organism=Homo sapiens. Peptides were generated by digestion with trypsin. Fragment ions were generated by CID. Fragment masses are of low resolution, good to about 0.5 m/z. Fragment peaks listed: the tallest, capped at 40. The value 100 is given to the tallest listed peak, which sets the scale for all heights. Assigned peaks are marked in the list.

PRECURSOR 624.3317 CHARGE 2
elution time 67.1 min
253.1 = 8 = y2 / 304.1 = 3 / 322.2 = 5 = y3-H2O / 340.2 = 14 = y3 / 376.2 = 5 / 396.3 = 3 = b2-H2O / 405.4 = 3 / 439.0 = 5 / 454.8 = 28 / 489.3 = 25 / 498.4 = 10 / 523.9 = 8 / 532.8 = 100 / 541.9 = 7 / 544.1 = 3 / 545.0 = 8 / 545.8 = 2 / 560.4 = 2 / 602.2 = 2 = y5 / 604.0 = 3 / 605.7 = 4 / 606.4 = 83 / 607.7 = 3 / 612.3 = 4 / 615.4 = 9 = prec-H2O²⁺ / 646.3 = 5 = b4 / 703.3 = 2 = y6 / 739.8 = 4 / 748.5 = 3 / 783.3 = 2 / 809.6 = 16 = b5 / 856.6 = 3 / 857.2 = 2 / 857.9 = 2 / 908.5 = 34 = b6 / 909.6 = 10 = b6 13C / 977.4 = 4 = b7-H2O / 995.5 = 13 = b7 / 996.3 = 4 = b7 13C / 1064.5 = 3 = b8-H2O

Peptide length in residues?
9 residues.

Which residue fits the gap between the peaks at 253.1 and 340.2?
It works out to 87.1, which fits serine (S) (residue mass 87.0).

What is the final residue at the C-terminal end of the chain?
F (phenylalanine).

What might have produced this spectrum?
(+229.16)-AIMTYVSSF
P(correct): 99%

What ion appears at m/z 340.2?
The signal at m/z 340.2 is annotated y3: the last 3 residues (SSF), charge 1+.

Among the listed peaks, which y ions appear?
y2, y3, y5 and y6.

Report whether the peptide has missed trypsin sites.
It has none.